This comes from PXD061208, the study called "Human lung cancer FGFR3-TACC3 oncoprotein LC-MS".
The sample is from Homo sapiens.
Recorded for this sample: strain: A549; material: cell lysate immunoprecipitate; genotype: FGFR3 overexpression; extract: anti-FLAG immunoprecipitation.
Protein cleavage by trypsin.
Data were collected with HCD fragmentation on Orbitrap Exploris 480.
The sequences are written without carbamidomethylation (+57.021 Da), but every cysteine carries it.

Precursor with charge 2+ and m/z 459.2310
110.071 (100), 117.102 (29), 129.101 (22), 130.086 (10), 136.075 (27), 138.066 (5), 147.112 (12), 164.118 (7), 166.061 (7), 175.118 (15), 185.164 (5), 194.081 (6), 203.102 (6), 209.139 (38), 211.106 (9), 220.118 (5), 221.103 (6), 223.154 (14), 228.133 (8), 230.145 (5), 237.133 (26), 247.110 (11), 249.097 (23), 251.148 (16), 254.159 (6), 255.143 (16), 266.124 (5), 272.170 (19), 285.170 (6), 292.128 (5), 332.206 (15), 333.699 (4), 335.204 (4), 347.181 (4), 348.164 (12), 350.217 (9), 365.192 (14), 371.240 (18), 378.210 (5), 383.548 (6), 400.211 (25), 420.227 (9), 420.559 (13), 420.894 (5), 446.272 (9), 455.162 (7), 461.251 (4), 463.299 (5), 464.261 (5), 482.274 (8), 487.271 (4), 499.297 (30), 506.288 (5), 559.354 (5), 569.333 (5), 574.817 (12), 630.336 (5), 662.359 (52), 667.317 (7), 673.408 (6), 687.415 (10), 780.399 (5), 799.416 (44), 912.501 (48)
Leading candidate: HLLMM(+15.99)EK
Probability correct: 0.50
Alternative assignments: HLLM(+15.99)MEK [0.50]
The fragments leave the site open.
Protein: ATP-binding cassette sub-family A member 13 (ABCA13, Q86UQ4); Protein positions: 714-720; Precursor neutral mass: 916.447 Da
Marked peaks under the best match:
110.071 100 immonium H
117.102 29 ?
129.101 22 y1-H2O
130.086 10 y1-NH3
136.075 27 ?
138.066 5 ?
147.112 12 y1
164.118 7 ?
166.061 7 ?
175.118 15 ?
185.164 5 ?
194.081 6 ?
203.102 6 ?
209.139 38 ?
211.106 9 ?
220.118 5 ?
221.103 6 ?
223.154 14 a2
228.133 8 ?
230.145 5 ?
237.133 26 ?
247.110 11 ?
249.097 23 ?
251.148 16 b2
254.159 6 ?
255.143 16 ?
266.124 5 ?
272.170 19 ?
285.170 6 ?
292.128 5 ?
332.206 15 ?
333.699 4 ?
335.204 4 ?
347.181 4 ?
348.164 12 ?
350.217 9 ?
365.192 14 ?
371.240 18 ?
378.210 5 ?
383.548 6 ?
400.211 25 ?
420.227 9 ?
420.559 13 ?
420.894 5 ?
446.272 9 ?
455.162 7 ?
461.251 4 ?
463.299 5 ?
464.261 5 ?
482.274 8 ?
487.271 4 ?
499.297 30 ?
506.288 5 ?
559.354 5 ?
569.333 5 ?
574.817 12 ?
630.336 5 ?
662.359 52 ?
667.317 7 y5
673.408 6 ?
687.415 10 ?
780.399 5 y6
799.416 44 ?
912.501 48 ?
Looks chimeric with: VQHVIHYQVPR [z=3] - y1 175.118, b2 228.133, y2 272.170, b3 365.192, y3 371.240, b4 464.261, y4 499.297, y5 662.359, y6 799.416, y7 912.501